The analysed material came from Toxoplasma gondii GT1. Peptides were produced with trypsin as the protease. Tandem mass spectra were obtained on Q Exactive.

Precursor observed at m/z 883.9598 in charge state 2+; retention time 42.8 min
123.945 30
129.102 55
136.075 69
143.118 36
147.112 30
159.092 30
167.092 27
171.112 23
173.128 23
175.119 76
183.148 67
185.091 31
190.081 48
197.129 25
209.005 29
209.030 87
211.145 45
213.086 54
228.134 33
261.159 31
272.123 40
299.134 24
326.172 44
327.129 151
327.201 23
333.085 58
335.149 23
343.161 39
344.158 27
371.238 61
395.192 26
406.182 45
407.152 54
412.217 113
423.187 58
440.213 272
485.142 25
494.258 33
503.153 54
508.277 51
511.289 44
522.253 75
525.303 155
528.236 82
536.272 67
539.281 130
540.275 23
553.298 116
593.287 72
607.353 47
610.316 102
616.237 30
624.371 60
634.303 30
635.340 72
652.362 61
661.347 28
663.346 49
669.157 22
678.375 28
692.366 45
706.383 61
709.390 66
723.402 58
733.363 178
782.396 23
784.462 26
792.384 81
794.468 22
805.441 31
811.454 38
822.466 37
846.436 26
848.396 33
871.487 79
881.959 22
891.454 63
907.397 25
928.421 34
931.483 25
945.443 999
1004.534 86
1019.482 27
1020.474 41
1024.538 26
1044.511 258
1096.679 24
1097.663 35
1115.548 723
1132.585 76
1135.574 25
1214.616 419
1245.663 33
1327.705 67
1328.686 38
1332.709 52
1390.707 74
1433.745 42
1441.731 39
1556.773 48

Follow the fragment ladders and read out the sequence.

The 2+ precursor at m/z 883.9598 corresponds to a neutral mass of 1765.905 Da.

y series, read from the C-terminus, starting from water plus a proton (19.018):
y1 175.119: +156.101 = R
y2 335.149: +160.030 = C(+57.02)
y3 406.182: +71.033 = A
y5 634.303: +228.121 = maybe D + L/I, or E + V; order not shown
y6 733.363: +99.060 = V
y7 848.396: +115.033 = D
y8 945.443: +97.047 = P
y9 1044.511: +99.068 = V
y10 1115.548: +71.037 = A
y11 1214.616: +99.068 = V
y12 1327.705: +113.089 = L/I
y13 1441.731: +114.026 = N
y14 1556.773: +115.042 = D
From the last y ion up to MH+: 210.14 = maybe L/I + P; order not shown

The b series is read from the N-terminus and starts from a proton (1.007):
b2 211.145: +210.138 = maybe L/I + P; order not shown
b3 326.172: +115.027 = D
b4 440.213: +114.041 = N
b5 553.298: +113.085 = L/I
b6 652.362: +99.064 = V
b7 723.402: +71.040 = A
b8 822.466: +99.064 = V

These steps get as far as [gap 210.138]DNLVAVPDV[gap 228.121]AC[Carbamidomethyl]R, leaving the gaps open. L is written for L/I.

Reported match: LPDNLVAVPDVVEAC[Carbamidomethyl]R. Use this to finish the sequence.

210.138 Da is LP, whose residues add up to 210.137.
228.121 Da is VE, whose residues add up to 228.111.
The whole peptide comes to 1765.903 Da, against 1765.905 measured.

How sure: 0.99
What each peak is:
ion	m/z
internal-VA-CO	143.12
internal-VA	171.11
y1	175.12
a2	183.15
internal-PD-CO	185.09
internal-VP	197.13
b2	211.15
internal-PD	213.09
internal-NL	228.13
b3	326.17
internal-PDN	327.13
internal-NLV	327.20
y2	335.15
internal-DNL	343.16
y3	406.18
a4	412.22
b4-NH3	423.19
b4	440.21
a5	525.30
b5-NH3	536.27
internal-PDNLV	539.28
b5	553.30
internal-PDNLVA	610.32
a6	624.37
y5	634.30
b6-NH3	635.34
b6	652.36
b7-NH3	706.38
b7	723.40
y6	733.36
b8-NH3	805.44
b8	822.47
y7	848.40
y8-NH3	928.42
y8	945.44
y9	1044.51
y10	1115.55
y11	1214.62
y12	1327.71
y13	1441.73
y14	1556.77